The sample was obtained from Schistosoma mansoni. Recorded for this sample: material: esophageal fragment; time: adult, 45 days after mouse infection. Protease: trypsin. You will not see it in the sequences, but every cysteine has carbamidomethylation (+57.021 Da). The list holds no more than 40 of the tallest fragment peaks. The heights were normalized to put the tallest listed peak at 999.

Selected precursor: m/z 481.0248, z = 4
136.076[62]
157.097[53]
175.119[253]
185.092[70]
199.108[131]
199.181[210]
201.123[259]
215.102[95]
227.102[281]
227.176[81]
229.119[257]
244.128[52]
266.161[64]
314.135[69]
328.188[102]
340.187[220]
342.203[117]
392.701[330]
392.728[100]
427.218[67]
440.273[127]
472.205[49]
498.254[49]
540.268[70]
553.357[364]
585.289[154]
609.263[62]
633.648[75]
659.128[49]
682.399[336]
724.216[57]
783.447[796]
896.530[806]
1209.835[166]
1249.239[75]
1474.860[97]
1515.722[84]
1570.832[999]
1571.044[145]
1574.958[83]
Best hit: SASPELVDLILTELHKR [99%]
Modified residues: none
Calculated mass: 1920.0680 Da
Mass error: +1.1 ppm
Matched intensity: 46%
Bond coverage: 8 of 16
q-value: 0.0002
Labelled peaks:
y1 175.12
SPE internal 314.14
LVD internal 328.19
PEL internal 340.19
ELV internal 342.20
SPEL internal 427.22
y3 440.27
b5 472.21
y4 553.36
b6 585.29
y5 682.40
y6 783.45
y7 896.53